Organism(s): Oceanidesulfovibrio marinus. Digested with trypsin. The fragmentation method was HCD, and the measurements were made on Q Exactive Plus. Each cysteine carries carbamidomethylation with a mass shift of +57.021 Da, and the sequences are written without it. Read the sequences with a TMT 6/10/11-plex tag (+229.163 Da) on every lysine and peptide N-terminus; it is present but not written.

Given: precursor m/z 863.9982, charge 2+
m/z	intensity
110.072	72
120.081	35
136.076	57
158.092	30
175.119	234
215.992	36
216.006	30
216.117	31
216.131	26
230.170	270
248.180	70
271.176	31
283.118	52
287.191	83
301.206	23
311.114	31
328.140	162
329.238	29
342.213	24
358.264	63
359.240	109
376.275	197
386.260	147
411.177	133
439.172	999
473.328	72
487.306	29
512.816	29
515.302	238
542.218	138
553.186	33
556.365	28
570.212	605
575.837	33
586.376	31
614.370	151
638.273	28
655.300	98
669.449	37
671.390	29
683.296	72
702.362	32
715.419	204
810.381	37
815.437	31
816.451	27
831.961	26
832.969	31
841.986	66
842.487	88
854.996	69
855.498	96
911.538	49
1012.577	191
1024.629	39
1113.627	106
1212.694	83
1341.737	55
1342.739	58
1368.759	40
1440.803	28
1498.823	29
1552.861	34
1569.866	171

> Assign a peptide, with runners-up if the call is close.
GVEVTPVLSGAEALR
Reliability: 99%

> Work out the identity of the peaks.
230.170 [cleaved tag], 515.302 [b3], 175.119 [y1], 715.419 [b5], 1012.577 [y10], 614.370 [b4], 386.260 [b2], 359.240 [y3], 1113.627 [y11], 855.498 [parent-H2O++ 13C], 1212.694 [y12], 287.191 [b1], 854.996 [parent-H2O++], 358.264 [a2], 1342.739 [y13 13C], 1341.737 [y13], 911.538 [b7], 1368.759 [b12], 1024.629 [b8], 271.176 [y2-NH3], 586.376 [a4], 158.092 [y1-NH3], 487.306 [a3], 1440.803 [y14], 816.451 [y8], 342.213 [y3-NH3]